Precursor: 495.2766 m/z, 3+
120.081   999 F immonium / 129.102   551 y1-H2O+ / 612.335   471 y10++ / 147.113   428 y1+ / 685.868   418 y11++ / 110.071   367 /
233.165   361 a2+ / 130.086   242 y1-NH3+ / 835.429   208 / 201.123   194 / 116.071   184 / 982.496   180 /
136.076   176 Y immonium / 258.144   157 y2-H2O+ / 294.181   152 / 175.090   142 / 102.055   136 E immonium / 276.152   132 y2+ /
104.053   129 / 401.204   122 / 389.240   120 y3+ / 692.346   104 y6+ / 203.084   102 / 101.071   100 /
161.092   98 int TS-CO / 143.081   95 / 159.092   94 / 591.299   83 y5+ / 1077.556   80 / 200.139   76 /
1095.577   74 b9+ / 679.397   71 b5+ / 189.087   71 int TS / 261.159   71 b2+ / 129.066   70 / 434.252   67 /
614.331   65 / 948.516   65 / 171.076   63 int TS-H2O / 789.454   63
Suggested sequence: LFYRVLTSDIEK (0.99)
PTMs: none
Molecular formula: C69H110N16O20
Theoretical neutral mass: 1482.8082 Da
Matched intensity: 65%
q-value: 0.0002
Measured neutral mass: 1482.808 Da

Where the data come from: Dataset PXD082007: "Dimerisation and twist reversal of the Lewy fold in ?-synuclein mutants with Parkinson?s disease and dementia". The analysed material came from Homo sapiens. Sarkosyl-insoluble pellets dissolved in hexafluoroisopropanol, dried, reduced/alkylated in urea, digested with Lys-C then trypsin, desalted on C18/Poros R3 stage tips; label-free LC-MS/MS on Q Exactive Plus Orbitrap. The sample: material: brain; extract: sarkosyl-insoluble fraction; method: label-free LC-MS/MS, Q Exactive Plus. The protease used was trypsin. Frag. method: HCD.